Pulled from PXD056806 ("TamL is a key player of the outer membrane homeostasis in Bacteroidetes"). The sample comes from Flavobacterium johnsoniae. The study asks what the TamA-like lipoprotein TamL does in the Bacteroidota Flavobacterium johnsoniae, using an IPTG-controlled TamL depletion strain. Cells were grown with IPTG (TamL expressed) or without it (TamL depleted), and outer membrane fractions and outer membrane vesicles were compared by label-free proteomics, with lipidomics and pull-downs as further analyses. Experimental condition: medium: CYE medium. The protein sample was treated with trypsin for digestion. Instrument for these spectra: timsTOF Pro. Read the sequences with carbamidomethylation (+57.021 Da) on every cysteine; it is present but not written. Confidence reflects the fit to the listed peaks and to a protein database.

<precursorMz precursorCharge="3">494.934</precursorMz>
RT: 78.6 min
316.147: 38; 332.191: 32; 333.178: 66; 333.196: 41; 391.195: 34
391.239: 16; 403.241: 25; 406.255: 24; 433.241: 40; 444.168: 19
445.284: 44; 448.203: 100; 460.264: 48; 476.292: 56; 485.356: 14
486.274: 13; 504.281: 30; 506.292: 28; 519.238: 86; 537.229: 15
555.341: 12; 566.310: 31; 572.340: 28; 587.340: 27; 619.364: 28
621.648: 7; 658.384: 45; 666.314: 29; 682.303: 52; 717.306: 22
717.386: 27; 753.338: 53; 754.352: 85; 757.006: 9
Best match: TAFIALLAYADGEK [99%]
Mods: none; Formula: C69H107N15O21; Calculated monoisotopic mass: 1481.7766 Da; Intensity explained: 39%; Backbone bonds with an ion: 7 of 13; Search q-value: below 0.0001; Protein: Large ribosomal subunit protein uL2 (rplB, A5FMZ7); Organism: Flavobacterium johnsoniae; Precursor neutral mass: 1481.780 Da
Identified fragments:
- y_4, 448.203
- y_5, 519.238
- y_3, 333.178
- y_7, 753.338
- y_6, 682.303
- b_4, 433.241
- y_3-NH3, 316.147
- b_5, 504.281
- b_5-H2O, 486.274